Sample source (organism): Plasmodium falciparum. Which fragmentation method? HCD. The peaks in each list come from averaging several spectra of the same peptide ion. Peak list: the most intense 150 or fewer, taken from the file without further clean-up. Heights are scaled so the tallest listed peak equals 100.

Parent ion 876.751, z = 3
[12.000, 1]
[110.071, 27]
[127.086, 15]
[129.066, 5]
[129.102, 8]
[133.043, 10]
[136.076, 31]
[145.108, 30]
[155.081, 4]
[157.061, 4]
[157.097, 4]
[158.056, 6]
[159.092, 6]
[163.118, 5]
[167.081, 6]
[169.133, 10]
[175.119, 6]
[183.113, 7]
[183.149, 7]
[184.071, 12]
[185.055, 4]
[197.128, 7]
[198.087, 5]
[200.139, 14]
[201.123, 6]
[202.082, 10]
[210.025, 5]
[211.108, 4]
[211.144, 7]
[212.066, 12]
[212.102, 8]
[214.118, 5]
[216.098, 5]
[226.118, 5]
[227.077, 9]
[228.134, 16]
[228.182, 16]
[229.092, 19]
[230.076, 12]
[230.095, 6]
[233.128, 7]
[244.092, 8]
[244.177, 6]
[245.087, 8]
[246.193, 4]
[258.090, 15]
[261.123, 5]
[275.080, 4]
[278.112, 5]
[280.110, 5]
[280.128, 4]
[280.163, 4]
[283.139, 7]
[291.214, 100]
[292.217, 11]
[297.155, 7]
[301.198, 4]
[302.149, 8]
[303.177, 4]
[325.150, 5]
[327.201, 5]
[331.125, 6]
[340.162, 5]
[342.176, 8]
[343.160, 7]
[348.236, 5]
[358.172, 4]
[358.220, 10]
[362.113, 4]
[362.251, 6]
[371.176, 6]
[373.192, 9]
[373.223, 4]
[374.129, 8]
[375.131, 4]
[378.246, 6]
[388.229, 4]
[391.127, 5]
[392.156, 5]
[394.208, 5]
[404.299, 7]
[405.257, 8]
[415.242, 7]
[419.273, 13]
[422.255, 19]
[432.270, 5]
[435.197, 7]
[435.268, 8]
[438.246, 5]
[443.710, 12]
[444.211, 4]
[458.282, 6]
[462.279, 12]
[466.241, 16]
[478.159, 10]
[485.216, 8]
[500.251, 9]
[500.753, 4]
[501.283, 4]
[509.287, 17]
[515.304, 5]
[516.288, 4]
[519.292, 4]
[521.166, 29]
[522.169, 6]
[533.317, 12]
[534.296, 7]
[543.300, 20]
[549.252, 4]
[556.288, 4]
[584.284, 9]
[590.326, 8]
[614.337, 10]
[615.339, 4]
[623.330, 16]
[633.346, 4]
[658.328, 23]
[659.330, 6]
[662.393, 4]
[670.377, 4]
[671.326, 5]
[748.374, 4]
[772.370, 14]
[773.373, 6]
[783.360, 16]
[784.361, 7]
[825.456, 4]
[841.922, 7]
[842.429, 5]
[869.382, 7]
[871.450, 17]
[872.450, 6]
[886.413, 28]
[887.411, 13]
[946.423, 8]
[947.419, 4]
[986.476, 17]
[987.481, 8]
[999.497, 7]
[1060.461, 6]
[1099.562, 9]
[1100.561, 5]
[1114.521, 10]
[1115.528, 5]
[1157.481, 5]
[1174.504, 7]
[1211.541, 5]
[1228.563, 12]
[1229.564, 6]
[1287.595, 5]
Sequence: [iTRAQ4plex]-VNGQDNNLDNIINNYC[Carbamidomethyl]NSMK[iTRAQ4plex], probability 0.99
Elemental formula: C102[13C]6H174N32[15N]2O38S2
Monoisotopic mass: 2627.2312 Da
Bonds covered: 19 of 19
Order not fixed by the main ion series: none
Identified fragments: y1 at 291.214; y2 at 422.255; y3 at 509.287; y4 at 623.330; y5 at 783.360; y6 at 946.423; y7 at 1060.461; y8 at 1174.504; y9 at 1287.595; b1 at 244.177; b2 at 358.220; b3 at 415.242; b4 at 543.300; b5 at 658.328; b6 at 772.370; b7 at 886.413; b8 at 999.497; b9 at 1114.521; b10 at 1228.563; y8-NH3 at 1157.481; b7-NH3 at 869.382; b10-NH3 at 1211.541; a4 at 515.304; int(NNL) at 342.176; int(NLD) at 343.160; int(C[Carbamidomethyl]NS) at 362.113; int(NNY) at 392.156; immonium C(cam) at 133.043; immonium Y at 136.076; tag ion at 145.108; y1 13C at 292.217; b5 13C at 659.330; b6 13C at 773.373; y5 13C at 784.361; b7 13C at 887.411; y6 13C at 947.419; b9 13C at 1115.528; b10 13C at 1229.564